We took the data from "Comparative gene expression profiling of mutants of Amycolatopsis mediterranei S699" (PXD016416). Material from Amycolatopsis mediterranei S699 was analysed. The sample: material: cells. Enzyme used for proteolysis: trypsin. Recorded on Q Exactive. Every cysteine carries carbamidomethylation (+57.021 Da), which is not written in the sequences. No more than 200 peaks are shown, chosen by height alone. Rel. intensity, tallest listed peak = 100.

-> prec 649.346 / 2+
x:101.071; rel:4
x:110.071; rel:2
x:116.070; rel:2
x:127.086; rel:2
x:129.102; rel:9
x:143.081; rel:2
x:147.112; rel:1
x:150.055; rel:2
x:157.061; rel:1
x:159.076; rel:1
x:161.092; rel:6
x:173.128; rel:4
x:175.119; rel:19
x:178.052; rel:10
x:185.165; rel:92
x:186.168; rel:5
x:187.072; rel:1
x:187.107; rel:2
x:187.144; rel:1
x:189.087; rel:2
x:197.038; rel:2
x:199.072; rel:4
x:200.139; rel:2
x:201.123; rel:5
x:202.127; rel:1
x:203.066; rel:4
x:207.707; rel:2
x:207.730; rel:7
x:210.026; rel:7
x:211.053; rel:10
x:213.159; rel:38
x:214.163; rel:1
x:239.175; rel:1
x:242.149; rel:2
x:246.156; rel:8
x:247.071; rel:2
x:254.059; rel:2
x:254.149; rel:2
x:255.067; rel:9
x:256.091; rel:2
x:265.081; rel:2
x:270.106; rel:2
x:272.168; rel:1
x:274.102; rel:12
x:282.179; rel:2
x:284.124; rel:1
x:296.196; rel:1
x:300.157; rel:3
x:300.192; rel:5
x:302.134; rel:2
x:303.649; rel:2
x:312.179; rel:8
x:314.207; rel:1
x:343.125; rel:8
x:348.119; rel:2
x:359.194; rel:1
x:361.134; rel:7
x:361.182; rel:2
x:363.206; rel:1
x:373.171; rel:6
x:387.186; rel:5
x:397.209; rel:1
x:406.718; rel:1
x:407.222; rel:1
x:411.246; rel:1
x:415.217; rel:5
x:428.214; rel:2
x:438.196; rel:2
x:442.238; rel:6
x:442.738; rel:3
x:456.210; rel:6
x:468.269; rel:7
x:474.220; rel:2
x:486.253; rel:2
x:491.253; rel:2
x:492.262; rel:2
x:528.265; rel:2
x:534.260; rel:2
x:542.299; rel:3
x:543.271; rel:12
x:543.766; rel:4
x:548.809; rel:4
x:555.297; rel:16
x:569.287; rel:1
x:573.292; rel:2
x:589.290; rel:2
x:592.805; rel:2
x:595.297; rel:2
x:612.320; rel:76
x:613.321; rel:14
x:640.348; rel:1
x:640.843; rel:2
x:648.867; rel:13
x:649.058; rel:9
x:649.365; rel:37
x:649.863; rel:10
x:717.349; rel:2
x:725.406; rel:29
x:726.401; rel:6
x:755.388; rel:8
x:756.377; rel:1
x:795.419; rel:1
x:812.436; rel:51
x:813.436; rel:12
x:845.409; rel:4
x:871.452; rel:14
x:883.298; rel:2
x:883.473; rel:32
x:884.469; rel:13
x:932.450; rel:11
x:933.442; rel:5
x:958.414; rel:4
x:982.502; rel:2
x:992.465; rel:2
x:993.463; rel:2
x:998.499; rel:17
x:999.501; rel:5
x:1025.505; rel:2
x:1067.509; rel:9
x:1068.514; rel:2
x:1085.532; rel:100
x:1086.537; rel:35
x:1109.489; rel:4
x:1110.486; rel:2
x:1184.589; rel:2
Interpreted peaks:
ion	m/z
imm H	110.071
int AS	159.076
int SI-CO	173.128
y1	175.119
a2	185.165
a2 isotope	186.168
int DA	187.072
int VS	187.107
int SI	201.123
int SI isotope	202.127
int SD	203.066
b2	213.159
b2 isotope	214.163
int SDA-H2O	256.091
int SDA	274.102
b3-H2O	282.179
int VSD-H2O	284.124
b3	300.192
int VSD	302.134
y2	312.179
int SDAS	361.134
y7 2+	363.206
int VSDA	373.171
int DASI	387.186
b4-H2O	397.209
y8 2+	406.718
y8 2+ isotope	407.222
y3	411.246
b4	415.217
y9 2+	442.238
y9 2+ isotope	442.738
y4	468.269
b5	486.253
y11-H2O 2+	534.260
y11 2+	543.271
y5	555.297
b6	573.292
y12 2+	592.805
y6-NH3	595.297
y6	612.320
y6 isotope	613.321
prec-H2O 2+	640.348
y7	725.406
y8-NH3	795.419
y8	812.436
y8 isotope	813.436
y9	883.473
y9 isotope	884.469
y10	998.499
y10 isotope	999.501
y11-H2O	1067.509
y11-H2O isotope	1068.514
y11	1085.532
y11 isotope	1086.537
y12	1184.589
Possible peptides:
1) LVSDASIGSGVHR, probability 99%
Modified residues: none
Precursor neutral mass: 1296.677 Da
Order not shown by the fragments: none